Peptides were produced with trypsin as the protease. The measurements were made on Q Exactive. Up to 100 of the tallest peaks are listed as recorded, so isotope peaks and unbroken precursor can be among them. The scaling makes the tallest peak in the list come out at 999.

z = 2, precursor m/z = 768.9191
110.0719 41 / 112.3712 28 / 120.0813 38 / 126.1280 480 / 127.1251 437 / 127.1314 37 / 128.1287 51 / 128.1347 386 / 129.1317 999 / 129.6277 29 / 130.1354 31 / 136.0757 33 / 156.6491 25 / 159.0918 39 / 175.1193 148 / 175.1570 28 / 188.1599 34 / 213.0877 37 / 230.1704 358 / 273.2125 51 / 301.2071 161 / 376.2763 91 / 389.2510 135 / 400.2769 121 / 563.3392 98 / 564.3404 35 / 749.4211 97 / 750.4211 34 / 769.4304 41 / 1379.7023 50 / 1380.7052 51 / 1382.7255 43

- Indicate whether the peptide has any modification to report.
  Yes. Modification(s): a TMT 6/10/11-plex tag on the N-terminus.

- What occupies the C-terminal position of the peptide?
  R, arginine.

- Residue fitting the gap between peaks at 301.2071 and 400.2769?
  Here the gap is 99.0698, a match for valine (V) with its residue mass of 99.0684.

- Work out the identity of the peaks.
  126.13 is reporter | 127.13 is reporter | 127.13 is reporter | 128.13 is reporter | 128.13 is reporter | 129.13 is reporter | 130.14 is reporter | 136.08 is imm(Y) | 159.09 is imm(W) | 175.12 is y1 | 230.17 is whole tag | 273.21 is a1 | 301.21 is b1 | 389.25 is y3 | 400.28 is b2 | 563.34 is b3 | 564.34 is b3 M+1 | 749.42 is b4 | 750.42 is b4 M+1

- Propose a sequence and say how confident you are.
  [TMT6plex]-AVYWLGNDTLR [0.99]

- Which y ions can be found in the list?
  y1 and y3.

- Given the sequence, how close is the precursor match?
  Error in ppm: -4.1 (calculated m/z 768.9222).